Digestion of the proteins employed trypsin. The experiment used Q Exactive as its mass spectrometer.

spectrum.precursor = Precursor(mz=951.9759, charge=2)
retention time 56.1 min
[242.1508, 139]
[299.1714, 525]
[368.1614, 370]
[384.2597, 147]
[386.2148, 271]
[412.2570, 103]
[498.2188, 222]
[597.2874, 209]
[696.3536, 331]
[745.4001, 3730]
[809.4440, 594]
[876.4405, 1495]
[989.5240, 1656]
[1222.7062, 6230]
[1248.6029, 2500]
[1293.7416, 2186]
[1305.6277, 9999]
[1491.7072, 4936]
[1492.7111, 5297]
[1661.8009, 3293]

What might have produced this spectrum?
IQGLWGGSDIMPYVGRPG
Match confidence: almost certain, 99%
Other contenders: none found

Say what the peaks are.
b2 (242.1508), b3 (299.1714), a4 (384.2597), y4 (386.2148), b4 (412.2570), y7 (745.4001), y8 (876.4405), y9 (989.5240), y12 (1248.6029), y13 (1305.6277), y14 (1491.7072), y14 iso1 (1492.7111), y16 (1661.8009)

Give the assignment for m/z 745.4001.
The peak at m/z 745.4001 is y7: the last 7 residues (PYVGRPG), charge 1+.

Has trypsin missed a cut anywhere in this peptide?
No missed sites.

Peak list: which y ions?
y4, y7, y8, y9, y12, y13, y14 and y16.